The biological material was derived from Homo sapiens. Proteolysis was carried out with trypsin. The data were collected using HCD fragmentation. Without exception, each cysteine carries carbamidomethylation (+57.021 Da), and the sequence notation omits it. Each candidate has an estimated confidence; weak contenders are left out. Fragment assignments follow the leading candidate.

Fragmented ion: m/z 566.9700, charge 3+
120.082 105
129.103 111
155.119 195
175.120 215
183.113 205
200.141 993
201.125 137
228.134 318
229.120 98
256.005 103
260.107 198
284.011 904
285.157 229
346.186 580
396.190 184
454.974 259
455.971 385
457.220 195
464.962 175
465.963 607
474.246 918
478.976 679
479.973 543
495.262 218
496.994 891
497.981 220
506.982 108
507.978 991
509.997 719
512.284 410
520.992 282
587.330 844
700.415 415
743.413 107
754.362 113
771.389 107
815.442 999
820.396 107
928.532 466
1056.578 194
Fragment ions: y1 175.120, y3 346.186, y4 474.246, y5 587.330, y6 700.415, y7 815.442, y8 928.532, y9 1056.578, b2 228.134, b3 285.157, b6 512.284, b8 771.389, y4-NH3 457.220, b5-NH3 396.190, b6-NH3 495.262, b8-NH3 754.362, a2 200.141, int(ID-CO) 201.125, int(ID) 229.120, int(MQ) 260.107
Best candidate: NIGAGVMQIDIIQGNR - 90%
Modifications: none; Mass error: -0.1 ppm; Share of listed intensity explained: 50%; Backbone bonds with an ion: 11 of 15; From protein: DmX-like protein 2 (DMXL2, Q8TDJ6); Residues the ladder does not order: N1-I2, A4-V6, G14-N15